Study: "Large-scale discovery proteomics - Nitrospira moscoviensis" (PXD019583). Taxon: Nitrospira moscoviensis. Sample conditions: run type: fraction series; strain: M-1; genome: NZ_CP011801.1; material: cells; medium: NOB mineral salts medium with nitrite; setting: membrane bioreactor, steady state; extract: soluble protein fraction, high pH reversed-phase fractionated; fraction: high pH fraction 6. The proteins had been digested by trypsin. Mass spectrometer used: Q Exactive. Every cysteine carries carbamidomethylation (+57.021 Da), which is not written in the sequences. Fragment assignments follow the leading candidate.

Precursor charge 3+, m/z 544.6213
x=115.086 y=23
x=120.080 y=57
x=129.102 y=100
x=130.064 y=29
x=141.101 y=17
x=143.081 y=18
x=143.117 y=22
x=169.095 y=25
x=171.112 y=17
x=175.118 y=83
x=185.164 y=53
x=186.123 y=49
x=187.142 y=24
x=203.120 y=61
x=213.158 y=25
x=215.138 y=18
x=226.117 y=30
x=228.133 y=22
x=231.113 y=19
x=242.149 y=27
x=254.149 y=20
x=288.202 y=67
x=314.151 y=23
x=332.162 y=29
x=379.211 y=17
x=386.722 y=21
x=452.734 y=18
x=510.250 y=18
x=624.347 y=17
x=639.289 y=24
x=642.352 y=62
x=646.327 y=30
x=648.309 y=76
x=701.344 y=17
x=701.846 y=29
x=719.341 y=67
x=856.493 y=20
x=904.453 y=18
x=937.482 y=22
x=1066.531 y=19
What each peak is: y1 +R 175.118, y3 +FG 379.211, y4 +M 510.250, y5 +E 639.289, y8 +GKI 937.482, y9 +E 1066.531, y11++ +PQ 646.327, b2 +VL 213.158, y12-H2O++ 701.344, y12-NH3++ 701.846, a2 185.164, F immonium 120.080
Match: VLQPQEGKIEMFGR, probability 99%
Modifications: none; Formula: C72H118N20O21S; Backbone bonds with an ion: 8 of 13; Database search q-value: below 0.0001; Source protein: Hemin import ATP-binding protein HmuV (hmuV, A0A0K2GBK2); Taxon: Nitrospira moscoviensis; Order not shown by the fragments: V1-L2, P4-Q5, G7-I9, F12-G13